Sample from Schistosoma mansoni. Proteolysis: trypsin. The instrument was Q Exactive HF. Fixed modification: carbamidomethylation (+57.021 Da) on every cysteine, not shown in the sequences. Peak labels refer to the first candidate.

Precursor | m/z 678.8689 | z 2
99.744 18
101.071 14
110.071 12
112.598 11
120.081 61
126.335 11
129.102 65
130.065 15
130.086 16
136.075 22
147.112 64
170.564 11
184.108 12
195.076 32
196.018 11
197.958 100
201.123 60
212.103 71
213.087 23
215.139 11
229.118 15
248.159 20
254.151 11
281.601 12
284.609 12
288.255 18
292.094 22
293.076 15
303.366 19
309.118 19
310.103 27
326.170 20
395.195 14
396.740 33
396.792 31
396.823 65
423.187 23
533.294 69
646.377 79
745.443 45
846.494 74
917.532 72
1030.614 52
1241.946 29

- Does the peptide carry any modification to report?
  No, there is none to report.

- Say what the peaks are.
  147.112 y1
248.159 y2
533.294 y5
646.377 y6
745.443 y7
846.494 y8
917.532 y9
1030.614 y10
212.103 b2
129.102 y1-H2O
130.086 y1-NH3
195.076 b2-NH3
309.118 b3-H2O
310.103 b3-NH3
423.187 b4-NH3
184.108 a2
201.123 internal TV
213.087 internal PD
215.139 internal IT
229.118 internal DL
326.170 internal PDL

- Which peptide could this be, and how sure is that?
  1. NPDLATVIGDITK (confidence 0.99)

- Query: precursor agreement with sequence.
  The calculated m/z equals 678.8721; accordingly, the error equals -4.7 ppm.

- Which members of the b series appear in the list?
  b2.

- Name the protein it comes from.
  cysteine--tRNA ligase (A0A3Q0KSS9), residues 143 to 155; number of other genes with the same peptide: 1.